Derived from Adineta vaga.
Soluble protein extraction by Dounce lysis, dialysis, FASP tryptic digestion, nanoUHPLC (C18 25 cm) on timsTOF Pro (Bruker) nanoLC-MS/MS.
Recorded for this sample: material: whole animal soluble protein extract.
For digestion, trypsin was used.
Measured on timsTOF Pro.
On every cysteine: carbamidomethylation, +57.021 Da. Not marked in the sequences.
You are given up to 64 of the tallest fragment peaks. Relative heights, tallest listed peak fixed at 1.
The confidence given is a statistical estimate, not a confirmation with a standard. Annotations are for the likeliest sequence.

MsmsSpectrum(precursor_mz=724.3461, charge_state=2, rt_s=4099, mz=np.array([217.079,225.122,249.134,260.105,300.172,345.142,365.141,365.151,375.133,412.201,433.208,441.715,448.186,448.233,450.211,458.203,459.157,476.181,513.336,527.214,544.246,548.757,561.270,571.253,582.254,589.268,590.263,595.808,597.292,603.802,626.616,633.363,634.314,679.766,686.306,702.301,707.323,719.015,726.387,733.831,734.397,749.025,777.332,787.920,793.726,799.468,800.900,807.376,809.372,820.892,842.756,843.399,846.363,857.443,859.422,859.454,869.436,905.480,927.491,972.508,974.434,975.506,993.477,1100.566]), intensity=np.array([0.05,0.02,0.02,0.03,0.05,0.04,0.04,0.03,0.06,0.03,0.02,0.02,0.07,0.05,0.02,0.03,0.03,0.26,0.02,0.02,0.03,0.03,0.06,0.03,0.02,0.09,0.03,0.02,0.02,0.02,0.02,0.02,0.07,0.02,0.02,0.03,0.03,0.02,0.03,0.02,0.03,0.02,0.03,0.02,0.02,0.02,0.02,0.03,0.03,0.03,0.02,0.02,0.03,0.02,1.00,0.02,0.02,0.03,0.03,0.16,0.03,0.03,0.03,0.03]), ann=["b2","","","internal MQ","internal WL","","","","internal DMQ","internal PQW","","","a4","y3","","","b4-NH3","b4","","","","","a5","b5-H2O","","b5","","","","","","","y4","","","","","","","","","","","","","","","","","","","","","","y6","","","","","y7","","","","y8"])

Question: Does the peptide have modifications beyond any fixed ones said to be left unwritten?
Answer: No.

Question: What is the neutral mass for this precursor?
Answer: 1446.678 Da, calculated as (m/z − 1.00728) × 2.

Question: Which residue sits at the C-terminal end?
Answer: Arginine, i.e. R.

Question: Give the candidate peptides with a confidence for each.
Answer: TDMQLPQWLCR (confidence 99%)

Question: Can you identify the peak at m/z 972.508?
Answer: The peak at m/z 972.508 is the ion y7, which here means the last 7 residues (LPQWLCR), charge 1+.

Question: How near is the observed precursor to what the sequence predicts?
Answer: Error +2.0 ppm vs. calculated m/z 724.3447.